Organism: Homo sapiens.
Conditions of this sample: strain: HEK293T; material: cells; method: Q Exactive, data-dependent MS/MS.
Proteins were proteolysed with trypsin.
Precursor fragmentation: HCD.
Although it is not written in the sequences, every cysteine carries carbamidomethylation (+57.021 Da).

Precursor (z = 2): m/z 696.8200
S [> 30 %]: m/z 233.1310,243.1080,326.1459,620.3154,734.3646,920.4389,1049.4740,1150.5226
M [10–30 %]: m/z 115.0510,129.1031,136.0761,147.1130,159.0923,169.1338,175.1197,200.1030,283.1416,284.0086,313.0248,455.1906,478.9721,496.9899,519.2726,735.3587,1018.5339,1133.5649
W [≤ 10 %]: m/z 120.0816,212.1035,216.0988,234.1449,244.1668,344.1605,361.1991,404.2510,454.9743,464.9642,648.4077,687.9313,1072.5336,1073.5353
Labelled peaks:
b1	115.0510
Imm-W	159.0923
y1	175.1197
internal NT	216.0988
b2	243.1080
b3-H2O	326.1459
b3	344.1605
y2	361.1991
b4-H2O	455.1906
y4	519.2726
y5	620.3154
y6	734.3646
y7	920.4389
y8	1049.4740
y9	1150.5226
Peptide matches:
#1 [Carbamyl]-AQTEWNTGTWR (prob. 99%)
Error: +2.6 ppm; Share of listed intensity explained: 60%; Cleavages seen: 9 of 10; Species: Homo sapiens